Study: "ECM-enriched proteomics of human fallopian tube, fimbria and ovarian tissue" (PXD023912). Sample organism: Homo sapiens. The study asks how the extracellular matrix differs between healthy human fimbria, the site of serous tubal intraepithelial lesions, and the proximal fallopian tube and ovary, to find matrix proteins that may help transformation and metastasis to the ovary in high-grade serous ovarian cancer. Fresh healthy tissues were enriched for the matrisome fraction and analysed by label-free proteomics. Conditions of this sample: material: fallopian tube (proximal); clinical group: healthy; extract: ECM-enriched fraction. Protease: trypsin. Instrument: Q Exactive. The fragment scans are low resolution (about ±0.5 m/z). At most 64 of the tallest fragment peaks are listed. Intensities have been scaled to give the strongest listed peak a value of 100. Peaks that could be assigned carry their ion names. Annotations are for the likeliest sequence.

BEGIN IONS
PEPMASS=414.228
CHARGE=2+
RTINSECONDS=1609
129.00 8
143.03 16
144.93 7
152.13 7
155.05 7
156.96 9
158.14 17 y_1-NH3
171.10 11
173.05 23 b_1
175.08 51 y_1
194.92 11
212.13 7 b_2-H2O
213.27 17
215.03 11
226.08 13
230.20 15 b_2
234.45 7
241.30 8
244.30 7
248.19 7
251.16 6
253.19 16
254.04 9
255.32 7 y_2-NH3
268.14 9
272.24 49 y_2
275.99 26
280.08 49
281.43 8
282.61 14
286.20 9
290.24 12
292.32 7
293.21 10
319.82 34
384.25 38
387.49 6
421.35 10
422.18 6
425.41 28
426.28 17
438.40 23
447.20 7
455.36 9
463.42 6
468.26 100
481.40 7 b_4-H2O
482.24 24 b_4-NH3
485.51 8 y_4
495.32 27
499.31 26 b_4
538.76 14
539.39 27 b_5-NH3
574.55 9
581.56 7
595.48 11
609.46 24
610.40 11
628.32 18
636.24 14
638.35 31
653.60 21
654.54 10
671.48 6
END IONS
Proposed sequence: [+43.0058]-EGLRGPR, probable, 90%
Chemical formula: C33H58N14O11; Share of listed intensity explained: 24%; Bonds covered: 6 of 6; Measured neutral mass: 826.441 Da